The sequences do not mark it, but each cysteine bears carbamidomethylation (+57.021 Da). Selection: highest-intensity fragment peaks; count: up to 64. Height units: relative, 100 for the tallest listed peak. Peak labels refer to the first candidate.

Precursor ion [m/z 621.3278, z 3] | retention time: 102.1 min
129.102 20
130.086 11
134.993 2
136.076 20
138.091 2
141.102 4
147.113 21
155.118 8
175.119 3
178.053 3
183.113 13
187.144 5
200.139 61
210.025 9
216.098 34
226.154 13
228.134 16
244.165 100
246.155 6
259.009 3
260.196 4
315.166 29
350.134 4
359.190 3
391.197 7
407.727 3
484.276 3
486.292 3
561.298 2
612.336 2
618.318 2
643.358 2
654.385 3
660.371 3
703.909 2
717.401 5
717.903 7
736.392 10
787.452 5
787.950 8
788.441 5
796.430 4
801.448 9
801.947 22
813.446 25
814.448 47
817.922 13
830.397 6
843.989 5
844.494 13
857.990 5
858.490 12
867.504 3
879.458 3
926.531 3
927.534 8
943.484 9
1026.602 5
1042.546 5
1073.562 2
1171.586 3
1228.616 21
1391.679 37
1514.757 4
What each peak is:
147.113 y1
244.165 y2
359.190 y3
1073.562 y10
643.358 y12^2
736.392 y14^2
817.922 y15^2
228.134 b2
391.197 b3
129.102 y1-H2O
130.086 y1-NH3
226.154 y2-H2O
200.139 a2
350.134 int. YGE
136.076 imm. Y
Possible peptides:
* NLYGEVIGTRTEAVDPK (confidence 90%)
Mass error: +1.8 ppm; Intensity explained: 42%; Bonds covered: 7 of 16; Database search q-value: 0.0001; Measured neutral mass: 1860.962 Da; Order taken from the database: N1-L2, G4-E5, V6-I7, G8-V14

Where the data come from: The sample originates from Arabidopsis thaliana. Recorded for this sample: material: seedlings, GFP immunoprecipitate. enzyme=trypsin. The mass spectrometer used for acquisition was Q Exactive Plus.